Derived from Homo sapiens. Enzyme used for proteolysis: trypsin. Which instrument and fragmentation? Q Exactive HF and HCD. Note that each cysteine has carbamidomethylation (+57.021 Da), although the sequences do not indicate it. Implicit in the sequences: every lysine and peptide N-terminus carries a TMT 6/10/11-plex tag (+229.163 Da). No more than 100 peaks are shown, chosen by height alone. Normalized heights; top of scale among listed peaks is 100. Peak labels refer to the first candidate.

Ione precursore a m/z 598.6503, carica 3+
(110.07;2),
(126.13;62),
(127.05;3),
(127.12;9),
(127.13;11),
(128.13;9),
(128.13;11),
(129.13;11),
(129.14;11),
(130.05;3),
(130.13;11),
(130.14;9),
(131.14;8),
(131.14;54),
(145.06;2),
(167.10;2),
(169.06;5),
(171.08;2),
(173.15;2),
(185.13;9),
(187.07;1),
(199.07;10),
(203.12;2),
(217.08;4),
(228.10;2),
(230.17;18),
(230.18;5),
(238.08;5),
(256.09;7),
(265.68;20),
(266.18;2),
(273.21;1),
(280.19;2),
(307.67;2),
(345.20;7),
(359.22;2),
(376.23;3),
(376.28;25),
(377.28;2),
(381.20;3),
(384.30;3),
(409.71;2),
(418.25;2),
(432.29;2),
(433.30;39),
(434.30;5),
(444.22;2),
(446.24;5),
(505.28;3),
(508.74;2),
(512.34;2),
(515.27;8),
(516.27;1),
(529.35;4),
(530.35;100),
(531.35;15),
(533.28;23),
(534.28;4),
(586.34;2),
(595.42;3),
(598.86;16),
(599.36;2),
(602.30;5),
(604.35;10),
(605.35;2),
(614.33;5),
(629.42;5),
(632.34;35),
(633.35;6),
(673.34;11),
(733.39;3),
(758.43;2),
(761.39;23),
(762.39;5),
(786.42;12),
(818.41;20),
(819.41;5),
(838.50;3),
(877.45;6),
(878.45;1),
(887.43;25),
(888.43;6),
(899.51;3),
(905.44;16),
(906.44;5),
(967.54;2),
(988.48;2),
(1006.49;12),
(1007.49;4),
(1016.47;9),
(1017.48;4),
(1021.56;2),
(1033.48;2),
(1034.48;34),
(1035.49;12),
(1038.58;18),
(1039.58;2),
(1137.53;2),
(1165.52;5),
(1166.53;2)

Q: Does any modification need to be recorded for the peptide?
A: No.

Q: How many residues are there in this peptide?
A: A total of 13 residues.

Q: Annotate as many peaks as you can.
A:
y1 +K	376.28
y2 +G	433.30
y3 +P	530.35
y3^2	265.68
y4 +V	629.42
b1 +D	345.20
b2 +T	446.24
b3 +S	533.28
b4 +V	632.34
b5 +E	761.39
b6 +G	818.41
b7 +S	905.44
b8 +E	1034.48
b9 +M	1165.52
y3-H2O	512.34
b3-H2O	515.27
b4-H2O	614.33
b7-H2O	887.43
b8-H2O	1016.47
a2	418.25
a3	505.28
a4	604.35
a5	733.39
a7	877.45
a8	1006.49
a9	1137.53
int. GS-H2O	127.05
int. GS	145.06
int. EG-H2O	169.06
int. EG	187.07
int. SE-H2O	199.07
int. SE	217.08
tag ion	230.17
reporter	126.13
reporter	127.12
reporter	127.13
reporter	128.13
reporter	128.13
reporter	129.13
reporter	129.14
reporter	130.13
reporter	130.14
reporter	131.14
reporter	131.14
y3^2 13C	266.18
y1 13C	377.28
y2 13C	434.30
b3-H2O 13C	516.27
y3 13C	531.35
b3 13C	534.28
a4 13C	605.35
b4 13C	633.35
b5 13C	762.39
b6 13C	819.41
a7 13C	878.45
b7-H2O 13C	888.43
b7 13C	906.44
a8 13C	1007.49
b8-H2O 13C	1017.48
b8 13C	1035.49
b9 13C	1166.53

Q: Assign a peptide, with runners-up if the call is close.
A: DTSVEGSEMVPGK
Match confidence: 99%